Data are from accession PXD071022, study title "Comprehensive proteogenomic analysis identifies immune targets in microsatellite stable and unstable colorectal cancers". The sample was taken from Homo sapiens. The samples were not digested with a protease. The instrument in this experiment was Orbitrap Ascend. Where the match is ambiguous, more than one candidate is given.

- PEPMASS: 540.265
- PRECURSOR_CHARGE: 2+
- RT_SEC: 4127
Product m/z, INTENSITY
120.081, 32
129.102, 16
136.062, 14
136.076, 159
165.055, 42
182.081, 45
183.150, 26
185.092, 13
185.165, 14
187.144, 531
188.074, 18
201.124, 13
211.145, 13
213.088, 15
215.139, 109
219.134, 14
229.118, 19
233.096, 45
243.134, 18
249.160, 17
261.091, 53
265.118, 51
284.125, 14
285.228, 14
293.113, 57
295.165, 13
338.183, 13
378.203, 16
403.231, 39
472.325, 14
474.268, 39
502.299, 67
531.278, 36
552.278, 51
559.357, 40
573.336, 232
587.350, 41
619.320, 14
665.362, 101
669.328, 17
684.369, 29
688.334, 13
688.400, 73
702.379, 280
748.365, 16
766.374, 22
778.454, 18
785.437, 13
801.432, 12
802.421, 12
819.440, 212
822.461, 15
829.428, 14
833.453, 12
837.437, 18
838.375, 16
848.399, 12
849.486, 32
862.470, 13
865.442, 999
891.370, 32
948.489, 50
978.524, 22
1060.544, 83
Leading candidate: MEMTLERAV [very likely, 90%]
Modifications: none
Chemical formula: C44H78N12O15S2
Bond coverage: 5 of 8
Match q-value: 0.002
Species: Homo sapiens
Order not shown by the fragments: E6-V9
What each peak is: {"y7": 819.44, "y6": 688.40, "b2": 261.09, "y8": 948.49, "a2": 233.10, "y5": 587.35, "y4": 474.27, "y7-H2O": 801.43, "y7-NH3": 802.42}